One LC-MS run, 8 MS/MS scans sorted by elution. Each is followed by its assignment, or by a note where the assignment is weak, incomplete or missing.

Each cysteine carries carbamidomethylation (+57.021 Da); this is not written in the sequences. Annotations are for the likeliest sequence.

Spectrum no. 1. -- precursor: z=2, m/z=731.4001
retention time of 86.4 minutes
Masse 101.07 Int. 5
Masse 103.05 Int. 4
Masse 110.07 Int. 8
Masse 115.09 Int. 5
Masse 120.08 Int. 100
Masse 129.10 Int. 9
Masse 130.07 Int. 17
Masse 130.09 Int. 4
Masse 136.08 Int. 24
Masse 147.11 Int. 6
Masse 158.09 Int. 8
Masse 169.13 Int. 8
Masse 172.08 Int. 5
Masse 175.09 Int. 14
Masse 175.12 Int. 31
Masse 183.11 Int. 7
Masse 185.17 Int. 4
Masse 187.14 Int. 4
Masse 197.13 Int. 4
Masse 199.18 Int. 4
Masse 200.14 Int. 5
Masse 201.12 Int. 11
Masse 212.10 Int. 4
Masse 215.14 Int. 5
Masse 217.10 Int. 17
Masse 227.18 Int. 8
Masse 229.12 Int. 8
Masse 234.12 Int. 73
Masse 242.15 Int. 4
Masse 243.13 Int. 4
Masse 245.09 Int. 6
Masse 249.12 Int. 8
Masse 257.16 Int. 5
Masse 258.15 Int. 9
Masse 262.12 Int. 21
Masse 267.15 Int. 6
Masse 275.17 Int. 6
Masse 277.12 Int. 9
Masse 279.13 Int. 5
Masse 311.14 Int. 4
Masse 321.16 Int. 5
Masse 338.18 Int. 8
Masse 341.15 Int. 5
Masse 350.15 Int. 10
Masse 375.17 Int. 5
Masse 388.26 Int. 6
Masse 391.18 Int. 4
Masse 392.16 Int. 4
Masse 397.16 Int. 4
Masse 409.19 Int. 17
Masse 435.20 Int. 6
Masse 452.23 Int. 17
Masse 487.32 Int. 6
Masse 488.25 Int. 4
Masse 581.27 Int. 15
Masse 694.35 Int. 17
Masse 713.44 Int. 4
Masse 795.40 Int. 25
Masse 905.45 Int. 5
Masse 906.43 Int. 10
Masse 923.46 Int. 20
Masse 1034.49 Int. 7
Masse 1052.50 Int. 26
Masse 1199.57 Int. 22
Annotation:
101.07 → Q immonium
120.08 → F immonium
129.10 → y1-H2O
130.09 → y1-NH3
147.11 → y1
201.12 → a2
229.12 → b2
257.16 → y2-H2O
258.15 → y2-NH3
275.17 → y2
388.26 → y3
487.32 → y4
Proposed peptide: LDSNGELFVVIQK
Probability: 0.85
Competing matches: anything else (confidence 0.15)
Monoisotopic mass: 1460.7875 Da
Probable co-eluting peptide: NFFEQTLENYR (2+, m/z 730.84): y1 175.12, b2 262.12, y2 338.18, b3 409.19, y3 452.23, y4 581.27, y5 694.35, y6 795.40, y7 923.46, y8 1052.50, y9 1199.57

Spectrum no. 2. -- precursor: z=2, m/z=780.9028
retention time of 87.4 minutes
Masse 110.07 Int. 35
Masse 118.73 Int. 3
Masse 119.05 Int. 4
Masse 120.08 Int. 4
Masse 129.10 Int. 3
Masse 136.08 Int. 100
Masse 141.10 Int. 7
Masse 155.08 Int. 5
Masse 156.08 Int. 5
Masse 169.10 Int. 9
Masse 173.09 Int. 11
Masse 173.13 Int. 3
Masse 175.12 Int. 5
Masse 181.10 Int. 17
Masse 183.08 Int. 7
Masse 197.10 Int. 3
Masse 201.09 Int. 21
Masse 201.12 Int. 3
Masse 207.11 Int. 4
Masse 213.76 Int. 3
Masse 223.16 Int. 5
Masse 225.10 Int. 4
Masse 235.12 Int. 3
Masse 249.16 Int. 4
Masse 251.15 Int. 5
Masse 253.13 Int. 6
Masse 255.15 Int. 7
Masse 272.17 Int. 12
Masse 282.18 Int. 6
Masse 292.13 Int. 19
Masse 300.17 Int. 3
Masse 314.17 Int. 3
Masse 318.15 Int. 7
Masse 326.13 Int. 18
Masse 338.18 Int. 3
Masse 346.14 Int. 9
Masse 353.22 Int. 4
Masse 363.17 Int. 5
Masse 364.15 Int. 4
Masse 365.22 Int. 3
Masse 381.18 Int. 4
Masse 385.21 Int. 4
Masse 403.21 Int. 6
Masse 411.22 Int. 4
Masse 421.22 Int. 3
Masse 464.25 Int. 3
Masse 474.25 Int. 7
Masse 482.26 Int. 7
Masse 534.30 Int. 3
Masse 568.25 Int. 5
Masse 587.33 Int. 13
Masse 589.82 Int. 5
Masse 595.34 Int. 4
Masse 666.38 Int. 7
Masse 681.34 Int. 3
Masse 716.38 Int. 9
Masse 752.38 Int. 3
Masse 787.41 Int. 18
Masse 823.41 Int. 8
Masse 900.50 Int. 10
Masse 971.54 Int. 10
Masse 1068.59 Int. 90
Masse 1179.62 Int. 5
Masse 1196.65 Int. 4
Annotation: none made
Proposed peptide: unidentified

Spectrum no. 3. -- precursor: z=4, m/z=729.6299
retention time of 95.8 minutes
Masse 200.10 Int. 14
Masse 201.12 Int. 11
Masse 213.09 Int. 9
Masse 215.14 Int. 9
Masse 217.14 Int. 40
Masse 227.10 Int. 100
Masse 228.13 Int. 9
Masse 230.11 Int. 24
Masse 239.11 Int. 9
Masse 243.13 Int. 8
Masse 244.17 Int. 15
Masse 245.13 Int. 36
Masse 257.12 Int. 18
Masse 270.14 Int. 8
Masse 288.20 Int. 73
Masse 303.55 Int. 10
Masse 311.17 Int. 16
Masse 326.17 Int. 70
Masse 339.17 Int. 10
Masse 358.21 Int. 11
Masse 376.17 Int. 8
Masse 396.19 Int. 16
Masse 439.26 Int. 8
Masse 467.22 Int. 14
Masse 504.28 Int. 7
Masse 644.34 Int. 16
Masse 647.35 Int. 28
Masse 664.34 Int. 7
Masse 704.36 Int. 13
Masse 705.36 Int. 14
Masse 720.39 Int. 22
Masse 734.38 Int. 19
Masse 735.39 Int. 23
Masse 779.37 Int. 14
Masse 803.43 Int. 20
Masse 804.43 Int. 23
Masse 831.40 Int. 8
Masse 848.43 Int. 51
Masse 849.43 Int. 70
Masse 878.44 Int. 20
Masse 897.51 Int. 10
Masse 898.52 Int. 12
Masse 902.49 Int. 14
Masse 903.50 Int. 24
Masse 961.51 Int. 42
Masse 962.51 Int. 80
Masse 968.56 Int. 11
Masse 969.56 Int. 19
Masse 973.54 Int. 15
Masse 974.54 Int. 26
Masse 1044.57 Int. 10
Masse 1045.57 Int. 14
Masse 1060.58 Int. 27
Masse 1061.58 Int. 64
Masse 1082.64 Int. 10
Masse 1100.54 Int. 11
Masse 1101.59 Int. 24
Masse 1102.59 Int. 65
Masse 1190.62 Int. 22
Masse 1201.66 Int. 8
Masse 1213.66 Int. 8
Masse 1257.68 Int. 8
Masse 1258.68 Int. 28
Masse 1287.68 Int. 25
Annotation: none made
Proposed peptide: unassigned
Part of the spectrum fits: QAGVGAAVVAELSER (2+, m/z 728.89): b2 200.10, b3 257.12, y4 504.28, y6 704.36, y7 803.43, y8 902.49, y9 973.54, y10 1044.57, y11 1101.59, y13 1257.68

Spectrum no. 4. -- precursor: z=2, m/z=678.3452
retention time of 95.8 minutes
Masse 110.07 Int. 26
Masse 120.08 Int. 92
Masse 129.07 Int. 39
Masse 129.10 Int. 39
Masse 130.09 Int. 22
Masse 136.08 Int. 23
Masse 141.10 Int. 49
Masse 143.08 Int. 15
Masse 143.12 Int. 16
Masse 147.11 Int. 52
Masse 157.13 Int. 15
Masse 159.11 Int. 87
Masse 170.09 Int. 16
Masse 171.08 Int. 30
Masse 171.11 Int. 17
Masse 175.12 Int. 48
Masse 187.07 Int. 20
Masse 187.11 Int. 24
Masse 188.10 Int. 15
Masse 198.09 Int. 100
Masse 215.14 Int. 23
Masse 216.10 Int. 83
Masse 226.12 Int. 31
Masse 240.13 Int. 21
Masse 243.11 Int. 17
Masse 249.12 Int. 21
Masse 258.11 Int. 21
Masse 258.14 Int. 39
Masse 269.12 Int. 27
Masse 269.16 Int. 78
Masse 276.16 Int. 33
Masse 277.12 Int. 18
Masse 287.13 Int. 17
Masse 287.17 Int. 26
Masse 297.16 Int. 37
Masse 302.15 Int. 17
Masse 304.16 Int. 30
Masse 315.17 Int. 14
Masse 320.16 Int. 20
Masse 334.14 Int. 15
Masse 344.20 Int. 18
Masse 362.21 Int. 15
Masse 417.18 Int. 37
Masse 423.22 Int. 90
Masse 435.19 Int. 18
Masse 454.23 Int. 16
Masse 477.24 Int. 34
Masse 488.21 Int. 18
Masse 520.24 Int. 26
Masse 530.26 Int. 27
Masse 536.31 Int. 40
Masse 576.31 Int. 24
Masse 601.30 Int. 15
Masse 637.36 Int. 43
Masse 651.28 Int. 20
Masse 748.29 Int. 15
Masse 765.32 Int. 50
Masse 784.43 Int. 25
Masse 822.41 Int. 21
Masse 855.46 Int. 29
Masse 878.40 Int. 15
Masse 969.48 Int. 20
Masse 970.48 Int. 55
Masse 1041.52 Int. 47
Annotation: none made
Proposed peptide: no confident match
Part of the spectrum fits: NQITHIDFLAINMSEER (3+, m/z 677.67): y1 175.12, b2 243.11, y2 304.16, y4 520.24, y5 651.28, y6 765.32, b7 822.41, y7 878.40, b8 969.48

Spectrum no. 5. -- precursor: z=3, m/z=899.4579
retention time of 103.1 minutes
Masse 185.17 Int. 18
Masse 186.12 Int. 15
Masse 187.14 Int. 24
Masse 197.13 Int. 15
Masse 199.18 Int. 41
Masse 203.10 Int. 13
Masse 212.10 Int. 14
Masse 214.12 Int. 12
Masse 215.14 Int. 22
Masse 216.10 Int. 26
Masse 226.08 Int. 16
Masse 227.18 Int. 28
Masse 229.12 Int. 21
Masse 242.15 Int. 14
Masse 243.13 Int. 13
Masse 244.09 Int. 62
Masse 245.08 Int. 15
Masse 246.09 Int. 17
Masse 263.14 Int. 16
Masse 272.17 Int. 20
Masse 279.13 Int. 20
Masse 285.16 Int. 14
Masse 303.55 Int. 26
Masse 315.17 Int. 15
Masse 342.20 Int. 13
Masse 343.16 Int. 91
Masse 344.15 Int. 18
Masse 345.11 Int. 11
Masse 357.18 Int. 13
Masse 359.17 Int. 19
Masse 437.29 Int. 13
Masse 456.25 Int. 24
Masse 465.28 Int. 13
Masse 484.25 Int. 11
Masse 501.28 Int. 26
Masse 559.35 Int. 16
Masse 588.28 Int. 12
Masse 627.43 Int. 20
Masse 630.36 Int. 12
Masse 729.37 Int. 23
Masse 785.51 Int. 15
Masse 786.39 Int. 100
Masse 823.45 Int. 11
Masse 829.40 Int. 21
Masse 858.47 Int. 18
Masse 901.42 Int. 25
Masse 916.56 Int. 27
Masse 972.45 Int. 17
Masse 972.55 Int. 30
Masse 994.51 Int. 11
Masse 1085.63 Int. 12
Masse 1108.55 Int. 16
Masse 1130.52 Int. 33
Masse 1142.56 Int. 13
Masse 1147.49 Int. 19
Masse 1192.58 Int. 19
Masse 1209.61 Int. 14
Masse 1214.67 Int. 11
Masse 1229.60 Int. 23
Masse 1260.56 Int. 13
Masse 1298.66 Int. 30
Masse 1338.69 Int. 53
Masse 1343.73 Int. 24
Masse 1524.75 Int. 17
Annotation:
242.15 → b3
630.36 → y5
858.47 → y7
Proposed peptide: GLAEEQNGVQLMKPIDNLDNLLDR at M+1
Probability: 0.45
Competing matches: LMPINDRYPIDEVMNILDEHIR (confidence 0.10); anything else (confidence 0.45)
More than one peptide fits the precursor and some of the fragments.

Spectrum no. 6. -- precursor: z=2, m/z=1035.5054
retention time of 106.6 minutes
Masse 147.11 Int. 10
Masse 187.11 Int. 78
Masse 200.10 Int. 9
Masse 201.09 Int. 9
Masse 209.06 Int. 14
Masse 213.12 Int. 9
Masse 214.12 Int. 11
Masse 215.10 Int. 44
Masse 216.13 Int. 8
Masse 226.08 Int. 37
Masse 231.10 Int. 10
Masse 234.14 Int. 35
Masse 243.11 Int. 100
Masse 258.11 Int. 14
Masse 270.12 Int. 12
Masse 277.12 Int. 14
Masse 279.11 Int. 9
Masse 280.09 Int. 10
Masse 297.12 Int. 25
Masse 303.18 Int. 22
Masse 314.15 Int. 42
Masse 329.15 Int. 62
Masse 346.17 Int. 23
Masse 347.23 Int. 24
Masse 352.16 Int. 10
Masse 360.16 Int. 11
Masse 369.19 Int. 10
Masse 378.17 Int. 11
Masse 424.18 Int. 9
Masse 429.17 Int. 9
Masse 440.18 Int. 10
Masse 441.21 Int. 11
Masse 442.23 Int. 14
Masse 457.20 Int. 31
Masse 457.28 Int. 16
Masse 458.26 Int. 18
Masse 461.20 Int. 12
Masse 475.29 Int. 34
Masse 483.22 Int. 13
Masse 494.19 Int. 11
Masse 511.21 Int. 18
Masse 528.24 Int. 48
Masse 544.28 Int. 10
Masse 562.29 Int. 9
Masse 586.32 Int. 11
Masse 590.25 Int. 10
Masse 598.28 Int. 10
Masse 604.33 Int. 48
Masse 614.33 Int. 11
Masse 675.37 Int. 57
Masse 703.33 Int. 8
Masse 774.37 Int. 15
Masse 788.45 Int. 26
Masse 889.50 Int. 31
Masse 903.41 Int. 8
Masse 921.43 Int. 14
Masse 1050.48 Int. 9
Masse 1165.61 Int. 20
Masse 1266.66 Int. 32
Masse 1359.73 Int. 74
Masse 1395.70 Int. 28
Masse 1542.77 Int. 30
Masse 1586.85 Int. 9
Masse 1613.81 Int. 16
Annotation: none made
Proposed peptide: unassigned

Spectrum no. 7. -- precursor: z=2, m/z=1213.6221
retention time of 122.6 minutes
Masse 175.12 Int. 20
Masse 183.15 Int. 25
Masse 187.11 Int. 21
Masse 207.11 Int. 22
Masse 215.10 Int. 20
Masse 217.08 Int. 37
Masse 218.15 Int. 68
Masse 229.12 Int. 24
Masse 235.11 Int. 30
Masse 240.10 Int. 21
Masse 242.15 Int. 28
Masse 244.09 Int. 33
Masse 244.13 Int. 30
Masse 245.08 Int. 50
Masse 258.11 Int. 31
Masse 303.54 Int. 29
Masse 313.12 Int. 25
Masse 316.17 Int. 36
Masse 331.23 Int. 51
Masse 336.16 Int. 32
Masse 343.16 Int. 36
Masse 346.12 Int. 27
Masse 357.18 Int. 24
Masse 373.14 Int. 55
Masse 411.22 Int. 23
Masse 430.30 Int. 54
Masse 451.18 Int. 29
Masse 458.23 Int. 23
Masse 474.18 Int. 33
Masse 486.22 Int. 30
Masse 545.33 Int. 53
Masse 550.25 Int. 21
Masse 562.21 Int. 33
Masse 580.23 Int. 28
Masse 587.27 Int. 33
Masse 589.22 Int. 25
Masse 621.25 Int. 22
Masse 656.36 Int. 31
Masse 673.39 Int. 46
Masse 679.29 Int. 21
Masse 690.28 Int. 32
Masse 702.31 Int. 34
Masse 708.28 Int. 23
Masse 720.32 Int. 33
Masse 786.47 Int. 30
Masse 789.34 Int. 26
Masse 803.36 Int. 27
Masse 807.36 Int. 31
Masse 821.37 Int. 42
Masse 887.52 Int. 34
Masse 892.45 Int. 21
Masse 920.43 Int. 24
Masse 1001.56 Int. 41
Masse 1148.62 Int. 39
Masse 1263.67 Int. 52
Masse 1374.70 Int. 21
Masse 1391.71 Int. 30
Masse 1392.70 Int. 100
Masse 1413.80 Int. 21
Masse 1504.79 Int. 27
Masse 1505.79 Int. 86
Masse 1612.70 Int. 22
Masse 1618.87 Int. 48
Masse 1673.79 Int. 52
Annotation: none made
Proposed peptide: not identified
Part of the spectrum fits: VSFTDEQLIENFNTLQDVLAK (2+, m/z 1212.61): b2 187.11, y2 218.15, y3 331.23, y4 430.30, y5 545.33, b5 550.25, y6 673.39, b6 679.29, y7 786.47, b7 807.36, y8 887.52, b8 920.43, y9 1001.56, y10 1148.62, y12 1391.71

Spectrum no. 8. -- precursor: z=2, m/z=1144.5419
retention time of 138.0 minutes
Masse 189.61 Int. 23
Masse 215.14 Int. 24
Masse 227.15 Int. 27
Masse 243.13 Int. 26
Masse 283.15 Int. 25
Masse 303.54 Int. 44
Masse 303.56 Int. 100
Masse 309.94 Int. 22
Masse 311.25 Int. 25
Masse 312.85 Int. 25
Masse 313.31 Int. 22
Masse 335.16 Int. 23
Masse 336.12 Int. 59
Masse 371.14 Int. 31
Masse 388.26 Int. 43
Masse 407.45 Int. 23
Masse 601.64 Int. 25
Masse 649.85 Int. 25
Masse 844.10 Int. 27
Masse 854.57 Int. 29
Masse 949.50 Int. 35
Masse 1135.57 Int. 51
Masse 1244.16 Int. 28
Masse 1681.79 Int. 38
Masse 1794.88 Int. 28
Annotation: none made
Proposed peptide: no peptide assigned

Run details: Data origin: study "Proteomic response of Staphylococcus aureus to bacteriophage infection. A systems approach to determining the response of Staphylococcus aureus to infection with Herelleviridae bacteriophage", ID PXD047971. Sample origin: Staphylococcus aureus. Experimental condition: strain: SA191REV (sequence type 239); material: cells; medium: LB. Digestion of the proteins employed trypsin. What were the spectra measured on? Q Exactive HF.